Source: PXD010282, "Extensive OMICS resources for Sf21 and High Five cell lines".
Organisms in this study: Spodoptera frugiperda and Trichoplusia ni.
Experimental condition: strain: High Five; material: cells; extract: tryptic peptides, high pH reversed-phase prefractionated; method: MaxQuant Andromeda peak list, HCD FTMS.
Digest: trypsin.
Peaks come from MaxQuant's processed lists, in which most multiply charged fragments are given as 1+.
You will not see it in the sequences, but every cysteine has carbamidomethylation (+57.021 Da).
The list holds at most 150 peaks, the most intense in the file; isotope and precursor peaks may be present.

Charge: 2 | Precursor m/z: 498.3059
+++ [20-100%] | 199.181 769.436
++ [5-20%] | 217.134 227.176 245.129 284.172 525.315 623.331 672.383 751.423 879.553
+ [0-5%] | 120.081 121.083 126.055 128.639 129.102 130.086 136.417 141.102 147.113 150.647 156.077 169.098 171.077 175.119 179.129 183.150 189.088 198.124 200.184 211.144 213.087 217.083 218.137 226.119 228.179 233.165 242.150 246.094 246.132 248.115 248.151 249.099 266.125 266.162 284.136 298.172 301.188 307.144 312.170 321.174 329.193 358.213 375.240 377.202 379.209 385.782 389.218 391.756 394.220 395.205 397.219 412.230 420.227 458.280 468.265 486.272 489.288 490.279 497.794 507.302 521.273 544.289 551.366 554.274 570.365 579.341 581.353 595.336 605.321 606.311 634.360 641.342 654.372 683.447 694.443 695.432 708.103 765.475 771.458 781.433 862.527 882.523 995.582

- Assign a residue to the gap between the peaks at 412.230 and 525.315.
  The gap comes to 113.085. The residue that fits is leucine or isoleucine (L/I), residue mass 113.084.

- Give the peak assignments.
  y1 +K at 147.113; y2 +H at 284.172; y3 +Q at 412.230; y4 +I at 525.315; y5 +F at 672.383; y6 +P at 769.436; y7 +L at 882.523; b2 +LL at 227.176; y1-H2O at 129.102; y1-NH3 at 130.086; y2-H2O at 266.162; y3-H2O at 394.220; y3-NH3 at 395.205; y4-H2O at 507.302; a2 at 199.181; LP-CO internal at 183.150; LP internal at 211.144; PF-CO internal at 217.134; IQ internal at 242.150; PF internal at 245.129; QH internal at 266.125; LPF internal at 358.213; IQH internal at 379.209; FIQ internal at 389.218; PFIQ internal at 486.272; PFIQH internal at 623.331; Imm-F at 120.081; Imm-F isotope at 121.083; a2 isotope at 200.184; PF-CO internal isotope at 218.137; b2 isotope at 228.179; PF internal isotope at 246.132

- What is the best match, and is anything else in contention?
  LLPFIQHK
P(correct): 99%
Also possible: none in contention

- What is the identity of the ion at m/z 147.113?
  m/z 147.113 = y1; the last residue (K), charge 1+.